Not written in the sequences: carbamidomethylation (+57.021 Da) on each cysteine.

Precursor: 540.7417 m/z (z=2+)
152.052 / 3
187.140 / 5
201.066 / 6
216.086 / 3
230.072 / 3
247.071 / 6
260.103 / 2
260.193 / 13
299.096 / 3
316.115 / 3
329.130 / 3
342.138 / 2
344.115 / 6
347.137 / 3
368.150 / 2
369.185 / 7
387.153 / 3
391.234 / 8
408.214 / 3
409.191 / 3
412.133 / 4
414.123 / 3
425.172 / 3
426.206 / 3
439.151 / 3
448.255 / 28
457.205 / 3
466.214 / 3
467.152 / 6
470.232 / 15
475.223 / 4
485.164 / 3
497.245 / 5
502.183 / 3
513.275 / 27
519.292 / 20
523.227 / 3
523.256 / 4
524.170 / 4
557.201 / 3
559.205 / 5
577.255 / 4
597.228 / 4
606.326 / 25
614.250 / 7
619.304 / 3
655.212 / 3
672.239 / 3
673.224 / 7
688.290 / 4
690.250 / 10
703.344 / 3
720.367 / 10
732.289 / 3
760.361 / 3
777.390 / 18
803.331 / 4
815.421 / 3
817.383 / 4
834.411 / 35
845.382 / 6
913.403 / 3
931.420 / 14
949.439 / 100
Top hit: MN(deam)GGNSAGMLK [very high, 99%]
Modifications: deamidation on N2 | Monoisotopic mass: 1079.4740 Da | Mass error: -4.7 ppm | Bond coverage: 9 of 10 | From protein: Internal virion protein (gp36, A9J7C3) | Location: 729-739 | Taxon: Pseudomonas phage | Observed mass: 1079.469 Da | Stretches of unproven order: L10-K11
Peak annotations:
260.19 y2
391.23 y3
448.26 y4
519.29 y5
606.33 y6
720.37 y7
777.39 y8
834.41 y9
949.44 y10
475.22 y10(2+)
247.07 b2
690.25 b8
703.34 y7-NH3
760.36 y8-NH3
817.38 y9-NH3
409.19 y9-NH3(2+)
931.42 y10-H2O
466.21 y10-H2O(2+)
672.24 b8-H2O
673.22 b8-NH3
260.10 internal AGM
344.12 internal N(deam)GGN
347.14 internal SAGM

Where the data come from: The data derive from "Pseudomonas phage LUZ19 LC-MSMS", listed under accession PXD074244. Sample: Pseudomonas phage LUZ19. Digestion protease: trypsin. MS instrument: impact II.